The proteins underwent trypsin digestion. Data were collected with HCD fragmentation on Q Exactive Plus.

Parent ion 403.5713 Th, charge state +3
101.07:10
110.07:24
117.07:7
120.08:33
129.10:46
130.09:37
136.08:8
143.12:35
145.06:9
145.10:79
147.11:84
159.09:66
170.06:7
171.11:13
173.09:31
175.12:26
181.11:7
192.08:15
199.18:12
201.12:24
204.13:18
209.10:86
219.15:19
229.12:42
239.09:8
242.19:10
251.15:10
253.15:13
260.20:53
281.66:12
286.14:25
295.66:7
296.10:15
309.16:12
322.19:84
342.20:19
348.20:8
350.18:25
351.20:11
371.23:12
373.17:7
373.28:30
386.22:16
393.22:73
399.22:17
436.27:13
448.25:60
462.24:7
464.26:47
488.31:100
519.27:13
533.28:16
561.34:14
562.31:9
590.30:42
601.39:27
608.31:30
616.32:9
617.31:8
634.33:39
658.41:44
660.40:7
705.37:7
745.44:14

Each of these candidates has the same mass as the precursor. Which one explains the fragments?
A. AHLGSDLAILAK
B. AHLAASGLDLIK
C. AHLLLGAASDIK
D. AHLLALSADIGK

B, sequence AHLAASGLDLIK. b and y ions matched in the spectrum: 3 for A, 12 for B, 4 for C and 5 for D.

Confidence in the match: very high, 99%
Annotated peaks: 488.31 [y4], 209.10 [b2], 147.11 [y1], 322.19 [b3], 393.22 [b4], 260.20 [y2], 464.26 [b5], 129.10 [y1-H2O], 658.41 [y6], 590.30 [b7-H2O], 229.12 [LD internal], 130.09 [y1-NH3], 143.12 [GL-CO internal], 373.28 [y3], 608.31 [b7], 601.39 [y5], 286.14 [GLD internal], 201.12 [LD-CO internal], 110.07 [H immonium], 342.20 [LDL internal], 399.22 [GLDL internal], 533.28 [b6-H2O], 745.44 [y7], 436.27 [a5], 171.11 [GL internal], 242.19 [y2-H2O], 251.15 [HL internal], 145.06 [SG internal], 295.66 [b7-H2O++], 373.17 [SGLD internal], 181.11 [a2], 117.07 [SG-CO internal]